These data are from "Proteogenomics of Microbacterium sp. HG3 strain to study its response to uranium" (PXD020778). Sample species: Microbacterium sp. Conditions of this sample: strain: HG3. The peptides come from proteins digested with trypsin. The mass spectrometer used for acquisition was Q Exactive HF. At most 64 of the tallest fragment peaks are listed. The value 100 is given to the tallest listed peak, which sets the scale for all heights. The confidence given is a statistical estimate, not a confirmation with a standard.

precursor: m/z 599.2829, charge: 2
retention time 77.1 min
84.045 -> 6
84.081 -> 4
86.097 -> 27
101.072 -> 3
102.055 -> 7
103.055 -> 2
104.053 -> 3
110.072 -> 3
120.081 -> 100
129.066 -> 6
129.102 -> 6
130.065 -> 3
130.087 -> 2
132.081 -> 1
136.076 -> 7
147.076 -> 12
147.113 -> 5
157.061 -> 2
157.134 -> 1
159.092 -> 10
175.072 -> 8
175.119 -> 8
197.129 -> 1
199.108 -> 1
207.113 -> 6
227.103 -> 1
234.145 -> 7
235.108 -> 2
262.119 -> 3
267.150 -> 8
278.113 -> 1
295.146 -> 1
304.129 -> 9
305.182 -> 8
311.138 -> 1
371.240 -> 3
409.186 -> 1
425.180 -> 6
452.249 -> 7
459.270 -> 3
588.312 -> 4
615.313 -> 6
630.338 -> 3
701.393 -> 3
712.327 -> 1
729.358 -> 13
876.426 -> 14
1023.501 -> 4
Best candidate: SSFFNYFASK
Confidence: 99%
Modified residues: none
Formula: C58H76N12O16
Calculated monoisotopic mass: 1196.5502 Da
Error: +0.9 ppm
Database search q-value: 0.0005
Observed mass: 1196.551 Da
Order not fixed by the main ion series: none
Explained peaks:
84.045 -> 6 unknown
84.081 -> 4 Imm-K-NH3
86.097 -> 27 unknown
101.072 -> 3 unknown
102.055 -> 7 unknown
103.055 -> 2 unknown
104.053 -> 3 unknown
110.072 -> 3 unknown
120.081 -> 100 Imm-F
129.066 -> 6 unknown
129.102 -> 6 y1-H2O
130.065 -> 3 unknown
130.087 -> 2 y1-NH3
132.081 -> 1 unknown
136.076 -> 7 Imm-Y
147.076 -> 12 a2
147.113 -> 5 y1
157.061 -> 2 b2-H2O
157.134 -> 1 unknown
159.092 -> 10 unknown
175.072 -> 8 b2
175.119 -> 8 unknown
197.129 -> 1 unknown
199.108 -> 1 unknown
207.113 -> 6 internal SF-CO
227.103 -> 1 unknown
234.145 -> 7 y2
235.108 -> 2 internal SF
262.119 -> 3 internal FN
267.150 -> 8 internal FF-CO
278.113 -> 1 internal NY
295.146 -> 1 internal FF
304.129 -> 9 b3-H2O
305.182 -> 8 y3
311.138 -> 1 internal YF
371.240 -> 3 unknown
409.186 -> 1 internal FFN
425.180 -> 6 internal FNY
452.249 -> 7 y4
459.270 -> 3 unknown
588.312 -> 4 unknown
615.313 -> 6 y5
630.338 -> 3 unknown
701.393 -> 3 unknown
712.327 -> 1 y6-NH3
729.358 -> 13 y6
876.426 -> 14 y7
1023.501 -> 4 y8